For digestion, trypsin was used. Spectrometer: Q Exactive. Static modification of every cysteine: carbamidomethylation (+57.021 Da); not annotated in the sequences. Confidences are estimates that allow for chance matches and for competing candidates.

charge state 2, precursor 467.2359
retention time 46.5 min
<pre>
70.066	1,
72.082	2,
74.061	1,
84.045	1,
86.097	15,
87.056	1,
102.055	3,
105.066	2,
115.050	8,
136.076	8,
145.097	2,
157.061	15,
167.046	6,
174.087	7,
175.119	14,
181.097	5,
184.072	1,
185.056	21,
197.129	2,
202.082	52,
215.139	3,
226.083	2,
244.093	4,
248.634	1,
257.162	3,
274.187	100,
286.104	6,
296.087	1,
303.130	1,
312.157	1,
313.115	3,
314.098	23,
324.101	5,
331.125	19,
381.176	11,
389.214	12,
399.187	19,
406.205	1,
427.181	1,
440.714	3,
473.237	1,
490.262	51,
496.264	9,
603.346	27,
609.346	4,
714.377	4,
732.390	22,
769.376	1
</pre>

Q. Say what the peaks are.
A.
| m/z | ion |
|---|---|
| 175.119 | y1 +R |
| 274.187 | y2 +V |
| 389.214 | y3 +D |
| 490.262 | y4 +T |
| 603.346 | y5 +L |
| 732.390 | y6 +E |
| 202.082 | b2 +SN |
| 331.125 | b3 +E |
| 257.162 | y2-NH3 |
| 473.237 | y4-NH3 |
| 714.377 | y6-H2O |
| 184.072 | b2-H2O |
| 185.056 | b2-NH3 |
| 313.115 | b3-H2O |
| 314.098 | b3-NH3 |
| 427.181 | b4-NH3 |
| 174.087 | a2 |
| 303.130 | a3 |
| 197.129 | int LT-H2O |
| 215.139 | int LT |
| 226.083 | int NE-H2O |
| 244.093 | int NE |
| 72.082 | immonium V |
| 74.061 | immonium T |
| 84.045 | immonium E-H2O |
| 86.097 | immonium L/I |
| 87.056 | immonium N |
| 102.055 | immonium E |

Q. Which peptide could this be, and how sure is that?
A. SNELTDVR
Match probability: 99%

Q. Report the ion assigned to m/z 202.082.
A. The ion observed at m/z 202.082 is b2. It represents the first 2 residues (SN), charge 1+.

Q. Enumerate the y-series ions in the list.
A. y1, y2, y3, y4, y5 and y6.

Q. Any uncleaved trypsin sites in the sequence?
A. Missed sites: 0.